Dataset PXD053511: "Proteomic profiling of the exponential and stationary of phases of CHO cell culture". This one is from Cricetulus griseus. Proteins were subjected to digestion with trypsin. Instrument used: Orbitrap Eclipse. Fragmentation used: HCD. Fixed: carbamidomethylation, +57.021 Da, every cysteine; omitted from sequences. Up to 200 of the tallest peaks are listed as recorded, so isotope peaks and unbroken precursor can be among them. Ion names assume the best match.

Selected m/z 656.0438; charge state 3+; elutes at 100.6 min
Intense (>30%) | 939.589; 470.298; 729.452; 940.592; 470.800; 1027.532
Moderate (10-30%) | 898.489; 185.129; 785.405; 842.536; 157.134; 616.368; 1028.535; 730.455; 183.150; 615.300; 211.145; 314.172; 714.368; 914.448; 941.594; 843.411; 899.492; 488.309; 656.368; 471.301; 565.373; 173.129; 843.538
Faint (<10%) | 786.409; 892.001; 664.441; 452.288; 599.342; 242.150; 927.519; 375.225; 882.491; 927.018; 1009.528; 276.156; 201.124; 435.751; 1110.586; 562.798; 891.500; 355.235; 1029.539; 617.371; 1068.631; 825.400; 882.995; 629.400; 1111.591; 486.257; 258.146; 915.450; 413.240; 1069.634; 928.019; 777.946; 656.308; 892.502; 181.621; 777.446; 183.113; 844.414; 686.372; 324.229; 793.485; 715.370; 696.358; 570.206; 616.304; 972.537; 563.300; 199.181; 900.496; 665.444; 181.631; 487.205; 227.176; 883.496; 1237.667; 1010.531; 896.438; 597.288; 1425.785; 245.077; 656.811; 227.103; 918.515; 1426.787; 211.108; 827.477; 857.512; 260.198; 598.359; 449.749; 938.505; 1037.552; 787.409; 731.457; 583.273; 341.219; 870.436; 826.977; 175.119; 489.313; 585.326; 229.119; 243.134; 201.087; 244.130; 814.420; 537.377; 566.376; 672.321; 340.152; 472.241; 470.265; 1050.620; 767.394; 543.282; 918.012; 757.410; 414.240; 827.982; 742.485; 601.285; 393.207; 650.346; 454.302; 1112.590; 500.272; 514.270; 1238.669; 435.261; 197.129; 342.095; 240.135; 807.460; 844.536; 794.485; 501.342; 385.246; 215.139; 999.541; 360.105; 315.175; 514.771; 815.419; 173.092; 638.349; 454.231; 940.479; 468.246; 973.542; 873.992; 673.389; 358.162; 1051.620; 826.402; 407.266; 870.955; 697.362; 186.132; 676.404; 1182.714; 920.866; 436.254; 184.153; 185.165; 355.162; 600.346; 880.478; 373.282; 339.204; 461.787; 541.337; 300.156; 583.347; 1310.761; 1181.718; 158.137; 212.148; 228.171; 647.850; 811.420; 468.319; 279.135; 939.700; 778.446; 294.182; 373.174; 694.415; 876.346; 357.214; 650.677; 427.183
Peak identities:
157.134	a_2
158.137	a_2 isotope
173.092	internal-AE-CO
183.150	internal-PL-CO
184.153	internal-PL-CO isotope
185.129	b_2
186.132	b_2 isotope
199.181	internal-LL-CO
201.087	internal-AE
201.124	internal-EV-CO
211.108	internal-EV-H2O
211.145	internal-PL
212.148	internal-PL isotope
215.139	internal-EL-CO
227.103	internal-EP
227.176	internal-LL
228.171	internal-VK
229.119	internal-EV
242.150	internal-LQ
243.134	internal-EL
244.130	internal-KD
245.077	internal-DE
258.146	y_2-H2O
276.156	y_2
300.156	internal-AEV
314.172	b_3
315.175	b_3 isotope
324.229	internal-PLL
340.152	internal-DEL-H2O
341.219	internal-QLV
355.162	internal-KDE-H2O
355.235	internal-LLQ
357.214	y_3-H2O
358.162	internal-DEL
373.174	internal-KDE
375.225	y_3
385.246	a_4
393.207	b_7 2+
413.240	b_4
414.240	b_4 isotope
449.749	b_8 2+
452.288	internal-PLLQ
454.302	internal-LQLV
461.787	y_8-NH3 2+
468.319	internal-LLQL
470.265	internal-QLVE
470.298	y_8 2+
470.800	y_8 2+ isotope
471.301	y_8 2+ 2nd isotope
472.241	internal-EVKD
486.257	internal-KDEL
487.205	internal-DELE
488.309	y_4
489.313	y_4 isotope
514.270	b_9 2+
514.771	b_9 2+ isotope
541.337	b_5
562.798	b_10 2+
563.300	b_10 2+ isotope
565.373	internal-PLLQL
566.376	internal-PLLQL isotope
598.359	y_5-H2O
599.342	y_5-NH3
600.346	y_5-NH3 isotope
616.368	y_5
617.371	y_5 isotope
638.349	b_6-H2O
664.441	internal-PLLQLV
665.444	internal-PLLQLV isotope
729.452	y_6
730.455	y_6 isotope
731.457	y_6 2nd isotope
757.410	a_7
767.394	b_7-H2O
777.446	y_13 2+
777.946	y_13 2+ isotope
778.446	y_13 2+ 2nd isotope
785.405	b_7
786.409	b_7 isotope
787.409	b_7 2nd isotope
826.977	y_14 2+
827.477	y_14 2+ isotope
827.982	y_14 2+ 2nd isotope
842.536	y_7
843.538	y_7 isotope
844.536	y_7 2nd isotope
880.478	b_8-H2O
882.491	y_15-H2O 2+
882.995	y_15-H2O 2+ isotope
883.496	y_15-H2O 2+ 2nd isotope
891.500	y_15 2+
892.001	y_15 2+ isotope
892.502	y_15 2+ 2nd isotope
898.489	b_8
899.492	b_8 isotope
900.496	b_8 2nd isotope
918.012	y_16-H2O 2+
918.515	y_16-H2O 2+ isotope
927.018	y_16 2+
927.519	y_16 2+ isotope
928.019	y_16 2+ 2nd isotope
939.589	y_8
940.592	y_8 isotope
941.594	y_8 2nd isotope
999.541	a_9
1009.528	b_9-H2O
1010.531	b_9-H2O isotope
1027.532	b_9
1028.535	b_9 isotope
1029.539	b_9 2nd isotope
1050.620	y_9-H2O
1051.620	y_9-H2O isotope
1068.631	y_9
1069.634	y_9 isotope
1181.718	y_10
1182.714	y_10 isotope
1237.667	b_11
1238.669	b_11 isotope
1310.761	y_11
1425.785	y_12
1426.787	y_12 isotope
Interpretation: LAEVKDELEPLLQLVEK (confidence 99%)
Modified residues: none; Chemical formula: C89H152N20O29; Precursor error: +3.1 ppm; Matched intensity: 78%; Bond coverage: 15 of 16; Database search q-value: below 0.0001; Observed mass: 1965.110 Da